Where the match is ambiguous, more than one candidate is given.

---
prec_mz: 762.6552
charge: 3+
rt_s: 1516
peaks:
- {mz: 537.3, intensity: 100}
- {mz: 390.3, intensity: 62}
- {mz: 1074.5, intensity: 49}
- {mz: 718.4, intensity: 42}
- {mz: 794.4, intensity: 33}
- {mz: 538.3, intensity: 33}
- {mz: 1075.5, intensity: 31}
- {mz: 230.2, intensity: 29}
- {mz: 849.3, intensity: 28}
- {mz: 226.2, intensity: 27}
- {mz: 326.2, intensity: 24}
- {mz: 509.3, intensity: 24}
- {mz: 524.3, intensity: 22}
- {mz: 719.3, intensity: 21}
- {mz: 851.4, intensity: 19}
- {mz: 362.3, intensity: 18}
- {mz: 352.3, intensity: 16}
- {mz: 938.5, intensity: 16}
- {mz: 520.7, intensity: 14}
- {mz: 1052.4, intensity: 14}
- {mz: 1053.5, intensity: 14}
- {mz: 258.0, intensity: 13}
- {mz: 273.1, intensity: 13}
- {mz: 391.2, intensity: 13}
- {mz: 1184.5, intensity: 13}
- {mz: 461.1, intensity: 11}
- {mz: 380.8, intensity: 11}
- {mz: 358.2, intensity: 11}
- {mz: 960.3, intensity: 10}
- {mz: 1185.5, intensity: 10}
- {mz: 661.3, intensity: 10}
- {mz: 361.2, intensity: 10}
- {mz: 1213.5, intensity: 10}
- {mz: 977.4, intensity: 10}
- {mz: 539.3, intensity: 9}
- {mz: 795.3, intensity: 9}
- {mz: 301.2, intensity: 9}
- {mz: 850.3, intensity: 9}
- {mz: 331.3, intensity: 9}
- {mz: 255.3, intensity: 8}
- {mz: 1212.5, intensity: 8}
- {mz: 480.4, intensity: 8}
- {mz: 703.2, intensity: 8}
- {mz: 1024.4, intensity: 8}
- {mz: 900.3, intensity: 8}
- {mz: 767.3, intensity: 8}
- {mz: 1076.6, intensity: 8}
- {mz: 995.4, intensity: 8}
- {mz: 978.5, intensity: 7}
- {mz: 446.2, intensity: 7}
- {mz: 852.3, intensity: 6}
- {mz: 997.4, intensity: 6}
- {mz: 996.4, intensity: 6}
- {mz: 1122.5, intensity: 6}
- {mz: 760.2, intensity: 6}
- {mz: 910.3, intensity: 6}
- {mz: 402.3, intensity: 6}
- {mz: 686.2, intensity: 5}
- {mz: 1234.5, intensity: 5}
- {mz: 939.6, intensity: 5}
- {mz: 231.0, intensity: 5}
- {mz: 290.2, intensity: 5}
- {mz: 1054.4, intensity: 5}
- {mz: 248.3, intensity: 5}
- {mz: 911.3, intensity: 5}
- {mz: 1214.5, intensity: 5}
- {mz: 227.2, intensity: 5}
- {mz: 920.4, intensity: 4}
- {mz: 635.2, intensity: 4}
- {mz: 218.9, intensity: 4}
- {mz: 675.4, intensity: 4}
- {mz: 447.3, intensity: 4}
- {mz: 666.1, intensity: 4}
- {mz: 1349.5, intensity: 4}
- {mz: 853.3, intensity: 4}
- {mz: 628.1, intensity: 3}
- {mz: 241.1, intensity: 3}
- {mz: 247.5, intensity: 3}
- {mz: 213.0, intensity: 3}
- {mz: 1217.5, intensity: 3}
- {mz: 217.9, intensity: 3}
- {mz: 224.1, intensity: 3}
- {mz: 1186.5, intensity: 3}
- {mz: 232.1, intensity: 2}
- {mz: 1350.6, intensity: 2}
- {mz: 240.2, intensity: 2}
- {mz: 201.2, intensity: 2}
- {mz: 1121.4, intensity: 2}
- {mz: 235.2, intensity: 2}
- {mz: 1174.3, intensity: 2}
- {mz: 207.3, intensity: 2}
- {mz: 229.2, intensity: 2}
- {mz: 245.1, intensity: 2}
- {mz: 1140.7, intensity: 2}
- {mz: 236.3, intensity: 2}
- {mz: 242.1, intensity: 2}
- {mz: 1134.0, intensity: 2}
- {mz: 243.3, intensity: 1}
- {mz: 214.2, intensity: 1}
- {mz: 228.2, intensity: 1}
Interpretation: [TMT6plex]-C[Carbamidomethyl]FPC[Carbamidomethyl]GSGGC[Carbamidomethyl]PQMGHYADR [firm]
Mods: a TMT 6/10/11-plex tag on the N-terminus, carbamidomethylation on C1, carbamidomethylation on C4 and carbamidomethylation on C9
Mass error: +0.0 ppm
Matched intensity: 58%
Bond coverage: 15 of 17
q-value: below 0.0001
Protein match: Pancreatic triacylglycerol lipase (Pnlip, Q6P8U6)
Residues: 313-330
Protein's organism: Mus musculus
Neutral mass: 2284.944 Da
Order not shown by the fragments: P3-C4, D17-R18
Peaks accounted for: 537.3 [b(2)], 390.3 [b(1)], 1074.5 [y(9)], 718.4 [y(6)], 794.4 [b(4)], 538.3 [b(2) M+1], 1075.5 [y(9) M+1], 849.3 [y(7)], 509.3 [a(2)], 524.3 [y(4)], 851.4 [b(5)], 362.3 [a(1)], 938.5 [b(6)], 1052.4 [b(8)], 273.1 [y(2)-NH3], 391.2 [b(1) M+1], 661.3 [y(5)], 361.2 [y(3)], 977.4 [y(8)], 795.3 [b(4) M+1], 850.3 [y(7) M+1], 331.3 [y(5)^2+], 1212.5 [b(9)], 995.4 [b(7)], 978.5 [y(8) M+1], 852.3 [b(5) M+1], 996.4 [b(7) M+1], 1234.5 [y(10)], 939.6 [b(6) M+1], 290.2 [y(2)], 920.4 [b(6)-H2O], 1217.5 [y(10)-NH3]

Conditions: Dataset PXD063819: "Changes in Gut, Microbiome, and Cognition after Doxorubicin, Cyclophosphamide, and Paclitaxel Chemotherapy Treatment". The specimen is from Mus musculus. Proteins were digested with trypsin. The data come from Orbitrap Eclipse. Fragment tolerance: 0.5 m/z.